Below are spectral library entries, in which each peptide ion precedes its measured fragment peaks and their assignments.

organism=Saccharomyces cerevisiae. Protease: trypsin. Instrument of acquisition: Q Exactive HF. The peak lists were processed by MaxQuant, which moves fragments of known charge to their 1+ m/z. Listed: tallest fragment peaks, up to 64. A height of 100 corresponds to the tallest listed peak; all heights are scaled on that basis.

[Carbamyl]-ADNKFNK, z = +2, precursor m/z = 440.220
70.029 20
84.081 50 immonium K-NH3
86.097 4
87.056 78 a(1)
88.040 5 immonium D
101.107 4 immonium K
114.091 4
115.051 73 b(1)
120.081 5 immonium F
129.102 100 y(1)-H2O
130.086 27 y(1)-NH3
141.066 12
147.113 43 y(1)
169.061 3
170.045 3
184.072 4
185.056 4
187.072 17
198.124 4
208.108 4
209.092 9
213.051 3
223.397 4
226.119 20
230.077 15 b(2)
243.146 8 y(2)-H2O
244.129 8 y(2)-NH3
261.156 26 y(2)
262.120 3 int(FN)
299.104 6
301.115 9
308.168 4
323.135 12
340.161 4
341.146 7
358.169 9 int(DNK)
365.681 3
373.189 9
390.214 7 y(3)-H2O
391.199 7 y(3)-NH3
401.200 4
408.224 47 y(3)
409.713 3
410.207 3
487.230 6
488.220 4
504.257 3 int(NKFN)
505.240 14 int(DNKF)
518.311 3 y(4)-H2O
519.299 4
536.319 21 y(4)
546.303 6
558.265 4
602.251 4 b(5)-NH3
619.283 5 b(5)
620.273 5
633.336 22 y(5)-NH3
650.362 68 y(5)
651.354 9
690.317 3
747.380 3 y(6)-H2O
748.363 18 y(6)-NH3
765.389 80 y(6)
836.424 34
Certainty: good

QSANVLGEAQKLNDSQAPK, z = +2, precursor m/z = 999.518
147.113 11 y(1)
186.087 7 int(AN)
198.088 6 b(2)-H2O
216.098 11 b(2)
224.167 5
226.155 16 y(2)-H2O
244.166 90 y(2)
273.118 7 int(SAN)
285.156 5 int(ANV)
287.136 9 b(3)
315.202 24 y(3)
339.130 6
356.155 8
372.188 16 int(SANV)
383.166 9 b(4)-H2O
384.151 27 b(4)-NH3
401.178 16 b(4)
438.199 11
454.240 5
455.222 19
472.252 9 a(5)
482.234 14 b(5)-H2O
483.220 80 b(5)-NH3
500.246 15 b(5)
530.294 43 y(5)
568.311 5
595.323 7 b(6)-H2O
596.304 16 b(6)-NH3
613.333 6 b(6)
645.321 7 y(6)
653.326 10 b(7)-NH3
757.378 13
759.364 25 y(7)
781.384 5 b(8)-H2O
782.372 9 b(8)-NH3
799.410 5
856.432 9
872.446 29 y(8)
885.450 5
956.467 6
981.995 5
990.511 13 precursor-H2O^2
991.997 11
1111.576 6 y(10)-NH3
1128.592 15 y(10)
1142.535 11
1143.559 5
1199.635 36 y(11)
1222.639 6 b(12)-NH3
1255.630 11
1328.675 15 y(12)
1367.681 11 y(13)-H2O
1385.701 100 y(13)
1387.717 9
1451.728 8
1498.786 68 y(14)
1500.762 7
1597.849 7 y(15)
1736.866 8 b(17)-H2O
1754.858 8 b(17)
1782.922 5 y(17)
1963.969 12
1981.002 64
1998.014 53 precursor
Certainty: firm